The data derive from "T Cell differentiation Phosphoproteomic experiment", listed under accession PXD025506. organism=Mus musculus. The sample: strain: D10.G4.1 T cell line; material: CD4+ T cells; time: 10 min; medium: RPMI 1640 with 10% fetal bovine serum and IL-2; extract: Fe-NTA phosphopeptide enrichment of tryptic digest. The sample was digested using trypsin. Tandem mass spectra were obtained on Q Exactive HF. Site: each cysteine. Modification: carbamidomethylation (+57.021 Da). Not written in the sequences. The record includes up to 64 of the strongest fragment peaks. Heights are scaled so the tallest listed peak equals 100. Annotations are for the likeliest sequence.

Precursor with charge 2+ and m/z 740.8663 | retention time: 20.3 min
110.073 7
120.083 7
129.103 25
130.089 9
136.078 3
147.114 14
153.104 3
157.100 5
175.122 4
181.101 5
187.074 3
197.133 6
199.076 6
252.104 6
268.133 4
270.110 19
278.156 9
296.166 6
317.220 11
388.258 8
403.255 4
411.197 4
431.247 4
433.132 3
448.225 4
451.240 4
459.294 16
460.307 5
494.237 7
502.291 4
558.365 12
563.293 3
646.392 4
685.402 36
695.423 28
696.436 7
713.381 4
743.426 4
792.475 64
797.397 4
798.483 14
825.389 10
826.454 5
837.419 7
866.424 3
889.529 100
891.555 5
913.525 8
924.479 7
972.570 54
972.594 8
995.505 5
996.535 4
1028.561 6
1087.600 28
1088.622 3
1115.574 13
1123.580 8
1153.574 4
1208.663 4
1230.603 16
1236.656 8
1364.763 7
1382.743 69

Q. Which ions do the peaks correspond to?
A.
- 147.114: y1
- 317.220: y3
- 388.258: y4
- 459.294: y5
- 558.365: y6
- 695.423: y7
- 792.475: y8
- 889.529: y9
- 296.166: b3
- 129.103: y1-H2O
- 130.089: y1-NH3
- 972.570: y10-H3PO4
- 1087.600: y11-H3PO4
- 825.389: b8-H3PO4
- 995.505: b10-H3PO4
- 1236.656: b13-H3PO4
- 197.133: a2
- 187.074: internal AD
- 110.073: immonium H

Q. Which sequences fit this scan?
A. [Gln->pyro-Glu]-QIADT[Phospho]PPHVAAGLK
Conf.: 0.99

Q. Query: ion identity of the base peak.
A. Identity of m/z 889.529: y9 - the last 9 residues (PPHVAAGLK), charge 1+.

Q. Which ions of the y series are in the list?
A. y1, y3, y4, y5, y6, y7, y8 and y9.